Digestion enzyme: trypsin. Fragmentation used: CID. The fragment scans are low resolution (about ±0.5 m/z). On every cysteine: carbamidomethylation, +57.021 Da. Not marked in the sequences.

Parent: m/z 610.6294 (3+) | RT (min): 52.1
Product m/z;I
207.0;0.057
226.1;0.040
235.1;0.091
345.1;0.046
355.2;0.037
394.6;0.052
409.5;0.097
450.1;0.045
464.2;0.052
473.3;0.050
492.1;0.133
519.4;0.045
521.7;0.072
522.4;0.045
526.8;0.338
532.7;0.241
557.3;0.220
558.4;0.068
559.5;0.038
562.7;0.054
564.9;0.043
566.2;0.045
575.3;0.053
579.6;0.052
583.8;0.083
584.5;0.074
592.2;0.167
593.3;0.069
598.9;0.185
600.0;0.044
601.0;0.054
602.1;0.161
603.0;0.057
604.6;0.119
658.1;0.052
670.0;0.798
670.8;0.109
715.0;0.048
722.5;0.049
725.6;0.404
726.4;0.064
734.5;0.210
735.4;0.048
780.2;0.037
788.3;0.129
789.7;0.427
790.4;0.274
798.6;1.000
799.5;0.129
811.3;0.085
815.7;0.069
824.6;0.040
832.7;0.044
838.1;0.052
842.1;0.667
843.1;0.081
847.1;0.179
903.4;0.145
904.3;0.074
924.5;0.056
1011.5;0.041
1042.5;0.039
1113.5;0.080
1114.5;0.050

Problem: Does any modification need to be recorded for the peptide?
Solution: No reportable modification.

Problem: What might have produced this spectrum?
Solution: FSQEPKPIDWEYYK
Reliability: 99%

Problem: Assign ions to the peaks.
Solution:
473.3: y3
788.3: y5
903.4: y6
1113.5: y8
557.3: y8++
670.0: y10++
734.5: y11++
798.6: y12++
532.7: y12+++
842.1: y13++
235.1: b2
492.1: b4
1042.5: b9
521.7: b9++
345.1: b3-H2O
207.0: a2
604.6: parent-H2O+++
904.3: y6 M+1
1114.5: y8 M+1

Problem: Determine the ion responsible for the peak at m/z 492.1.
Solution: m/z 492.1: b4, the first 4 residues (FSQE), charge 1+.